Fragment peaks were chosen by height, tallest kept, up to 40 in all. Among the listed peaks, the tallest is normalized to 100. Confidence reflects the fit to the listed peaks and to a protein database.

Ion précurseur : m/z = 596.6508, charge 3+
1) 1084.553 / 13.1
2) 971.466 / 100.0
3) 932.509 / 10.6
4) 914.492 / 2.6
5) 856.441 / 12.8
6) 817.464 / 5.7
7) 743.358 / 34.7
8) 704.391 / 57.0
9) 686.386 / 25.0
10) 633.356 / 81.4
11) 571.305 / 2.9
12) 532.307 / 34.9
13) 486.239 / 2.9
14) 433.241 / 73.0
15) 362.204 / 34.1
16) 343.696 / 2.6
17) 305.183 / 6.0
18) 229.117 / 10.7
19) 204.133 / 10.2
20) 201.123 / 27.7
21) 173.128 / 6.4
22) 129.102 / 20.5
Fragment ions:
y2: 204.133
y3: 305.183
y4: 362.204
y5: 433.241
y6: 532.307
y7: 633.356
y8: 704.391
y9: 817.464
y10: 932.509
b5: 571.305
b7: 743.358
b8: 856.441
b9: 971.466
b9²⁺: 486.239
b10: 1084.553
y1-H2O: 129.102
y8-H2O: 686.386
y8-H2O²⁺: 343.696
y10-H2O: 914.492
int TV-CO: 173.128
int TV: 201.123
int ID: 229.117
Peptide call: KLAEEN(+0.98)GIDLATVAGTGK (fairly confident)
Modified residues: deamidation on N6
Formula: C76H130N20O29
Backbone bonds with an ion: 11 of 17
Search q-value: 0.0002
Protein: Dihydrolipoyllysine-residue succinyltransferase component of 2-oxoglutarate dehydrogenase complex (sucB, Q88FB0)
Stretches of unproven order: K1-E5, N6-G7, G17-K18

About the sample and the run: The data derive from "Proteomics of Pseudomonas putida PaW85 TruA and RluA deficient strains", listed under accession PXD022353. Organism(s): Pseudomonas putida KT2440. Cells grown in M9 glucose + casamino acids to mid-log (OD580 ~1.0); whole-cell proteome trypsin digested; label-free LC-MS/MS on Agilent 1200 nanoLC with LTQ Orbitrap XL; MaxQuant/Perseus quantification. Proteolytic enzyme: trypsin. The peptides were measured on LTQ Orbitrap XL.